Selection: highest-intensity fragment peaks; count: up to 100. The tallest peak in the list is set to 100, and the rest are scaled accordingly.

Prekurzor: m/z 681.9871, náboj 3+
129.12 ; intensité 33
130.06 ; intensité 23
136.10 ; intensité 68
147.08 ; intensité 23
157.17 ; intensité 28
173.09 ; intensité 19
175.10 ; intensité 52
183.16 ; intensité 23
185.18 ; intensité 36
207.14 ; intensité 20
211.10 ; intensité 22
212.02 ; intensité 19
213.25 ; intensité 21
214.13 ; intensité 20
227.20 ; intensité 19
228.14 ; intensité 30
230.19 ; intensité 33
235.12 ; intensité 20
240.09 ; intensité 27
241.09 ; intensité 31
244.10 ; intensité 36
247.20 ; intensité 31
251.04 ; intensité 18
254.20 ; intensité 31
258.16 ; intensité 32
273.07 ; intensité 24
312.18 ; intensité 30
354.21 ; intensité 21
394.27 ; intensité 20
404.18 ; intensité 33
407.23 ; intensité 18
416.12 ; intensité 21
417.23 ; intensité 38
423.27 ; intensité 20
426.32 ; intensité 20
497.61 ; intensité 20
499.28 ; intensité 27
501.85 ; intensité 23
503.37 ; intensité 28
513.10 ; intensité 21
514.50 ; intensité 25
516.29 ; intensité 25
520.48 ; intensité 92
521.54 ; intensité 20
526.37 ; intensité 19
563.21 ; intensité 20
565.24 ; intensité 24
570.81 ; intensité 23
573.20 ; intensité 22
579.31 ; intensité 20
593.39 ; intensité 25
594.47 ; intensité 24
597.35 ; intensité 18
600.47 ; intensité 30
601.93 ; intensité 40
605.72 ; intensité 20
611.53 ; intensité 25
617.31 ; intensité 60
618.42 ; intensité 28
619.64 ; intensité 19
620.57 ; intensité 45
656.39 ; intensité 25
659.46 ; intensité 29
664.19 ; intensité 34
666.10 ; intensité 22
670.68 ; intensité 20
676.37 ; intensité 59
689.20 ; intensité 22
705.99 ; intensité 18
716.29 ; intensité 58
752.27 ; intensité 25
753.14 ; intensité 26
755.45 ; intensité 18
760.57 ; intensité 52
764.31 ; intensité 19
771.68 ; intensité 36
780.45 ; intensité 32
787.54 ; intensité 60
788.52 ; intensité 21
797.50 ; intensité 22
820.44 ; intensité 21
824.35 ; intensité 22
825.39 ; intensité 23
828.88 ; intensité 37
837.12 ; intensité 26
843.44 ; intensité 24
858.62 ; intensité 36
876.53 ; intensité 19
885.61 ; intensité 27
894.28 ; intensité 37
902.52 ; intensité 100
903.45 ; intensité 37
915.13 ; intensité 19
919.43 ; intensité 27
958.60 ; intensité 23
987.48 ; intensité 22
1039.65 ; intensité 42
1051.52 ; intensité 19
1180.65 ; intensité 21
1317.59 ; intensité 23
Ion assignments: y1+ +R = 175.10; y3+ +ND = 404.18; y5+ +NV = 617.31; y7+ +AV = 787.54; y7++ = 394.27; y8+ +D = 902.52; y9+ +H = 1039.65; y9++ = 520.48; y10++ +Y = 601.93; y11+ +D = 1317.59; y11++ = 659.46; y13++ +EL = 780.45; y15++ +LN = 894.28; y16++ +E = 958.60; b2+ +QE = 258.16; b13++ = 771.68; y1-H2O+ = 157.17; b2-H2O+ = 240.09; b3-NH3+ = 354.21; b5-NH3+ = 597.35; b7-H2O+ = 824.35; b7-NH3+ = 825.39; a2+ = 230.19; y4+ or b8++ = 503.37; y6+ or y12++ = 716.29; prec-H2O+++ = 676.37; imm. Y = 136.10; y5+ isotope = 618.42; y7+ isotope = 788.52; y8+ isotope = 903.45
Sequence: QELNELDYHDAVNVNDR
Confidence: 99%
Lower-ranked matches: none
PTMs: none | Chemical formula: C85H130N26O33 | Monoisotopic mass: 2042.9294 Da | Precursor error: +4.9 ppm | Share of listed intensity explained: 41% | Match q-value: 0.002 | Protein match: Alpha-actinin-2 (ACTN2, P35609) | Organism: Homo sapiens | Precursor neutral mass: 2042.939 Da | Cleavage: one end was not made by the enzyme | Residues whose order the peaks leave open: L3-N4, E5-L6, A11-V12, N15-D16

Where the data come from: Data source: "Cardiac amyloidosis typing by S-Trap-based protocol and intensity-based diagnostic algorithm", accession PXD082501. Derived from Homo sapiens. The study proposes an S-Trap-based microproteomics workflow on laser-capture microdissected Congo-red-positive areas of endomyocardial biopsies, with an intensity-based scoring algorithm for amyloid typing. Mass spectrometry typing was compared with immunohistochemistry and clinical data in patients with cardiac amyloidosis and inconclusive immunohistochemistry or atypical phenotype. The sample: material: endomyocardial biopsy, amyloid-rich microdissected area; clinical group: cardiac amyloidosis; extract: S-Trap tryptic digest. The protein sample was treated with trypsin for digestion. The mass spectrometer used was Orbitrap Fusion, with HCD as the fragmentation method. Fragment m/z values are accurate only to about 0.5.